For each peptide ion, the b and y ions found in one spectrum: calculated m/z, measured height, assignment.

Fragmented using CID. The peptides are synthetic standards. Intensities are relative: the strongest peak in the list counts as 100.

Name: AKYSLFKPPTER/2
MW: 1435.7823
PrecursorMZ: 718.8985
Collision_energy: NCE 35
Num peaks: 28
304.162 1 y2
355.697 1 b6^2
363.203 3 b3
364.208 2 y6^2
405.209 1 y3
437.743 1 y7^2
450.235 3 b4
468.271 1 b8^2
494.285 1 y8^2
502.262 6 y4
516.797 1 b9^2
537.801 4 y9^2
563.319 12 b5
567.321 1 b10^2
599.315 100 y5
619.332 28 y10^2
683.380 6 y11^2
710.387 31 b6
727.410 19 y6
838.482 34 b7
874.478 39 y7
935.535 1 b8
987.562 9 y8
1032.588 1 b9
1074.594 12 y9
1133.635 1 b10
1237.658 4 y10
1262.678 5 b11

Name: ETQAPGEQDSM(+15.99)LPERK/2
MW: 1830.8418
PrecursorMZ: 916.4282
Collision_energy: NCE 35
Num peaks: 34
303.214 10 y2
359.156 2 b3
430.193 11 b4
432.257 1 y3
496.247 2 y8^2
527.246 27 b5
529.309 41 y4
560.277 3 y9^2
584.267 1 b6
642.393 14 y5
653.309 3 y11^2
701.835 100 y12^2
713.310 6 b7
737.354 35 y13^2
789.429 2 y6
801.383 14 y14^2
841.369 8 b8
843.375 7 b15^2
851.907 43 y15^2
876.461 72 y7
956.396 12 b9
991.488 11 y8
1043.428 1 b10
1119.546 21 y9
1190.463 1 b11
1248.589 2 y10
1303.547 9 b12
1305.610 8 y11
1400.600 1 b13
1402.663 73 y12
1473.700 6 y13
1529.642 2 b14
1601.759 1 y14
1685.744 1 b15

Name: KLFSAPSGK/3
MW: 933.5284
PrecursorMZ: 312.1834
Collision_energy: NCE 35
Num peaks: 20
147.113 1 y1
194.613 59 y4^2
204.134 1 y2
230.132 1 y5^2
238.647 2 b4^2
242.186 1 b2
273.648 5 y6^2
274.166 25 b5^2
291.166 10 y3
322.692 3 b6^2
347.182 1 y7^2
366.208 8 b7^2
388.219 100 y4
389.255 19 b3
394.719 1 b8^2
403.724 2 y8^2
459.256 10 y5
476.287 21 b4
546.288 1 y6
547.324 48 b5

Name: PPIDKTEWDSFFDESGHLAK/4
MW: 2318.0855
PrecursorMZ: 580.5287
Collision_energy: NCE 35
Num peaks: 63
166.121 1 y3^2
195.113 2 b2
218.150 6 y2
234.650 5 y4^2
247.801 1 y7^3
263.161 10 y5^2
276.163 1 b5^2
286.143 1 y8^3
306.677 15 y6^2
308.197 5 b3
331.234 8 y3
335.166 1 y9^3
371.198 9 y7^2
384.189 1 y10^3
391.208 5 b7^2
413.200 2 y11^3
423.224 9 b4
428.712 12 y8^2
451.542 1 y12^3
468.293 7 y4
484.248 8 b8^2
502.246 19 y9^2
525.314 27 y5
541.761 21 b9^2
551.319 11 b5
556.583 39 y14^3
585.277 3 b10^2
590.265 1 y15^3
612.346 47 y6
619.296 13 y11^2
652.366 2 b6
658.812 48 b11^2
663.627 22 b17^3
676.810 7 y12^2
701.322 23 b18^3
709.001 13 y18^3
725.001 14 b19^3
732.346 20 b12^2
741.352 100 y19^3
741.389 100 y7
769.849 20 y13^2
781.409 9 b7
789.859 83 b13^2
854.380 17 b14^2
856.416 28 y8
884.894 1 y15^2
897.896 2 b15^2
926.407 2 b16^2
948.942 1 y16^2
967.488 2 b8
994.937 5 b17^2
1003.484 8 y9
1062.997 1 y18^2
1082.515 3 b9
1111.524 1 y19^2
1150.553 1 y10
1169.547 1 b10
1237.585 1 y11
1316.616 1 b11
1352.612 1 y12
1578.711 1 b13
1667.734 1 y14
1794.786 1 b15